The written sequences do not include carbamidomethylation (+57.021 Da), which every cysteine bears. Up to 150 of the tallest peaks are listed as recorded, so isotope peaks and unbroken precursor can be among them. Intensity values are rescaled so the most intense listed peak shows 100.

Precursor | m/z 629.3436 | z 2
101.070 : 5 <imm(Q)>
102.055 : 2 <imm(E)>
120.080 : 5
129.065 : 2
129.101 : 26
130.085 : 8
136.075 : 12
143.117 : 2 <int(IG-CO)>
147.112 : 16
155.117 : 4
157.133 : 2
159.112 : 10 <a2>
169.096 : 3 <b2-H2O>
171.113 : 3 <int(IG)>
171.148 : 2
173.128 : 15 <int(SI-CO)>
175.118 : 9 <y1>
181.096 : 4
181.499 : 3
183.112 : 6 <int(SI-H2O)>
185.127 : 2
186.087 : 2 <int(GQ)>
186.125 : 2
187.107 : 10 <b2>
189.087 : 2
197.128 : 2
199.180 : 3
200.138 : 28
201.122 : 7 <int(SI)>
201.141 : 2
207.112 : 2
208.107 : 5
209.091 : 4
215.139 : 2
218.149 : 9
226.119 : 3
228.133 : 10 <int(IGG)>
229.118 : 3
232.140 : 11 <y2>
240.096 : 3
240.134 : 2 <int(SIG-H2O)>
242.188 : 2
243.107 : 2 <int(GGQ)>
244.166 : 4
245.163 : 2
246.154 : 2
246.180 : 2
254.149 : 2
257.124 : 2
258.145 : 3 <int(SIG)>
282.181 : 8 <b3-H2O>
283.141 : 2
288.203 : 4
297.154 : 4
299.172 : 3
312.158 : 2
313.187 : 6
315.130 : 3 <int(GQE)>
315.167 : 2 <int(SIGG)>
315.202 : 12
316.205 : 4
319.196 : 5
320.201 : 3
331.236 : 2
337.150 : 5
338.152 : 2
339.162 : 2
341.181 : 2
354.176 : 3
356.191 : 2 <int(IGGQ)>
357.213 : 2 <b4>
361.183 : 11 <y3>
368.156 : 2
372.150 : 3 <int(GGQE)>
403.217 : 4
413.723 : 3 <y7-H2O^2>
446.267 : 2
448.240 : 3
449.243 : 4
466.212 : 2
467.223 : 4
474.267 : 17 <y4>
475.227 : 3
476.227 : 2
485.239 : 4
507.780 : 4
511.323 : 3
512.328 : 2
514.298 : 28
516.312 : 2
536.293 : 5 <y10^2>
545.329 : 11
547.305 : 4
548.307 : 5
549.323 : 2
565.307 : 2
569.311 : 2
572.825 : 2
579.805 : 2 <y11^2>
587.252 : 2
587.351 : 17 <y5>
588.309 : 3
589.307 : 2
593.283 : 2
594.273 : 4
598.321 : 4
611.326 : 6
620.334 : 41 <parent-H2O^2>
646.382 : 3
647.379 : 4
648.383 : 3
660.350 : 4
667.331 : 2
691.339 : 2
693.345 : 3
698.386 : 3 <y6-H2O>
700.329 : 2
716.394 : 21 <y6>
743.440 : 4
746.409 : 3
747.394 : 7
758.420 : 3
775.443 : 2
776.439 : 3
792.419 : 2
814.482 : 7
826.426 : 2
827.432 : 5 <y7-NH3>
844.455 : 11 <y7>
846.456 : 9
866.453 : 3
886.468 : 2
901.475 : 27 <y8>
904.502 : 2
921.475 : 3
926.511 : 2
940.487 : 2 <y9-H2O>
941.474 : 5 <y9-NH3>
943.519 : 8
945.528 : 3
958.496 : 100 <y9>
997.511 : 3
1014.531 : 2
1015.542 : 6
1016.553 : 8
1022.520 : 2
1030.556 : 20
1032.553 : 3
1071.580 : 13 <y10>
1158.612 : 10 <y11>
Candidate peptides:
1. VSIGGQEIIEGR [almost certain]
Modified residues: none; Calculated mass: 1256.6725 Da; Intensity explained: 46%; Backbone bonds with an ion: 11 of 11; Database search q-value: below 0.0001; Precursor neutral mass: 1256.673 Da

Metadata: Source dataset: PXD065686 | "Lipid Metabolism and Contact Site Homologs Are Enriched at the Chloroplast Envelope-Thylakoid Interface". Biological source: Lathyrus oleraceus. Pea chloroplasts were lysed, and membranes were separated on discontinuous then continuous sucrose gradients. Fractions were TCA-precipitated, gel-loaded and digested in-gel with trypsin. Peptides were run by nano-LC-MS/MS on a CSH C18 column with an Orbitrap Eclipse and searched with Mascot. Digested with trypsin. Instrument = Orbitrap Eclipse.